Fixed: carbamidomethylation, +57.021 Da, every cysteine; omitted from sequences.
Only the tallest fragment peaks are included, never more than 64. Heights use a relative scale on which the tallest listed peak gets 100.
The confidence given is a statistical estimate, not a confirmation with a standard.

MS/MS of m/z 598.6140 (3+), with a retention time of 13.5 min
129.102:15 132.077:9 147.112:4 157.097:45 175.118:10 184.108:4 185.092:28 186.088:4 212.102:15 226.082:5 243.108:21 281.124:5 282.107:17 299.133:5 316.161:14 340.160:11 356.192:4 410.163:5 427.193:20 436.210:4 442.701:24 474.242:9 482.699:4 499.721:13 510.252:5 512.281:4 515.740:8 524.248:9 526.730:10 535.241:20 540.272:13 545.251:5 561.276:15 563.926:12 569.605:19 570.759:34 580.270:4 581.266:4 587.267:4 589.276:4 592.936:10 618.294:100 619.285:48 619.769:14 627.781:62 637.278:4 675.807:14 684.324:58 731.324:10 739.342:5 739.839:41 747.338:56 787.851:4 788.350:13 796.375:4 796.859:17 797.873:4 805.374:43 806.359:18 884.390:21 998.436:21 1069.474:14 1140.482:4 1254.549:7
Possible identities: {"SPNQLNAANHEGSGGNAR": "99%"}
Theoretical neutral mass: 1792.8201 Da
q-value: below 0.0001
Ions assigned: 157.10 = a2 | 175.12 = y1 | 184.11 = internal-PN-CO | 185.09 = b2 | 186.09 = internal-NA | 212.10 = internal-PN | 243.11 = internal-NQ | 281.12 = b3-H2O | 282.11 = b3-NH3 | 299.13 = b3 | 340.16 = internal-PNQ | 356.19 = internal-NQL | 410.16 = b4-NH3 | 427.19 = b4 | 442.70 = y9++ | 474.24 = y5 | 499.72 = y10++ | 512.28 = a5 | 515.74 = b10-NH3++ | 524.25 = b10++ | 526.73 = y11-NH3++ | 535.24 = y11++ | 540.27 = b5 | 561.28 = y6 | 569.61 = y17+++ | 570.76 = y12++ | 592.94 = precursor-NH3+++ | 618.29 = y7 | 627.78 = y13++ | 675.81 = y14-NH3++ | 684.32 = y14++ | 739.34 = y15-H2O++ | 739.84 = y15-NH3++ | 747.34 = y8 | 796.38 = y16-H2O++ | 796.86 = y16-NH3++ | 805.37 = y16++ | 884.39 = y9 | 998.44 = y10 | 1069.47 = y11 | 1254.55 = y13

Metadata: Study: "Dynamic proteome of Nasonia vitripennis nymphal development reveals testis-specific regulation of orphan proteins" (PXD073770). Sample source (organism): Nasonia vitripennis. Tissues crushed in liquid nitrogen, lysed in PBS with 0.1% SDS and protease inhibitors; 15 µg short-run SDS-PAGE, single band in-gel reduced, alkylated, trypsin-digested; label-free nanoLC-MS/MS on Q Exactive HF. Digestion enzyme: trypsin. The measurements were made on Q Exactive HF.